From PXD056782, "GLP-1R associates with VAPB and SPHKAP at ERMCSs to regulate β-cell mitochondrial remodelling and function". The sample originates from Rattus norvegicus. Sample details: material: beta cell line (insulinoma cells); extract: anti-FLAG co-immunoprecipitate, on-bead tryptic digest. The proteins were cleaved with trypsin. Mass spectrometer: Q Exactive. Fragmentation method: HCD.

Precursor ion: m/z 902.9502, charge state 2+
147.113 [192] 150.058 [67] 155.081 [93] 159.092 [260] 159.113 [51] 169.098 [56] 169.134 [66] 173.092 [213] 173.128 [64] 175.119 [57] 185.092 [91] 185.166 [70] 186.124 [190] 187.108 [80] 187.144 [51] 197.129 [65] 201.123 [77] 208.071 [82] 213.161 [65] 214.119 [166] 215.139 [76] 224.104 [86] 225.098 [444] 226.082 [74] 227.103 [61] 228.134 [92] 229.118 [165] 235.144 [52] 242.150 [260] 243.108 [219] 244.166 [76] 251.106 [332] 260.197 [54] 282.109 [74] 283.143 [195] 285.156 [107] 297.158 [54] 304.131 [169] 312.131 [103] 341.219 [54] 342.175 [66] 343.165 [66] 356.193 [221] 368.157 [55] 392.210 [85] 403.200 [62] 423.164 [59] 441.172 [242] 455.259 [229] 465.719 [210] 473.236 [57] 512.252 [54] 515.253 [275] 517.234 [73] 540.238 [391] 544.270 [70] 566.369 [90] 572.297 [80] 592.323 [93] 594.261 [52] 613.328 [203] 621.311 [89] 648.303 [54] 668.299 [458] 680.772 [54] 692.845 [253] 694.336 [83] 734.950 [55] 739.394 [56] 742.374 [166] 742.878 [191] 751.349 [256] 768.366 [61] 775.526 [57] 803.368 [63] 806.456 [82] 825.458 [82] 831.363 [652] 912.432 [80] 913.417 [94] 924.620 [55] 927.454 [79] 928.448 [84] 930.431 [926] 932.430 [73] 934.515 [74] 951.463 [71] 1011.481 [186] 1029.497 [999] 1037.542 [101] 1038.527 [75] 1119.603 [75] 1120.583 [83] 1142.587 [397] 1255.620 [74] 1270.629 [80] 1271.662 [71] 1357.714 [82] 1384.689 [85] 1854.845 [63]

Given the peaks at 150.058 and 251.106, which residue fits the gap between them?
The match is threonine (T): gap 101.048, residue mass 101.048.

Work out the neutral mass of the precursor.
Evaluating 2 × (m/z − 1.00728) gives 1803.886 Da.

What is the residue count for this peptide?
Residue count: 16.

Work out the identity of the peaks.
150.058  y1 +M
251.106  y2 +T
225.098  b2 +SH
312.131  b3 +S
441.172  b4 +E
540.238  b5 +V
668.299  b6 +Q
831.363  b7 +Y
930.431  b8 +V
465.719  b8 2+
1029.497  b9 +V
515.253  b9 2+
1142.587  b10 +L
1384.689  b12 +QN
692.845  b12 2+
742.374  b13 2+ +V
304.131  y3-H2O
403.200  y4-H2O
423.164  b4-H2O
1011.481  b9-H2O
803.368  a7
155.081  int AT-H2O
173.092  int AT
185.166  int VL-CO
186.124  int NV-CO
201.123  int EV-CO
213.161  int VL
214.119  int NV
228.134  int VQ
229.118  int EV
242.150  int LQ
243.108  int QN
285.156  int NVA
341.219  int VLQ
342.175  int QNV
356.193  int LQN
455.259  int VLQN
742.878  b13 2+ isotope

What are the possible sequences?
{"SHSEVQYVVLQNVATM": 0.99}

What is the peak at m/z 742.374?
Identity of m/z 742.374: b13 2+ - the first 13 residues (SHSEVQYVVLQNV), charge 2+.

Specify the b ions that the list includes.
b2, b3, b4, b5, b6, b7, b8, b9, b10, b12 and b13.

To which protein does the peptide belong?
AP-3 complex subunit beta (Ap3b2, A0ABK0LE23), residues 393 to 408; number of other genes with the same peptide: 1.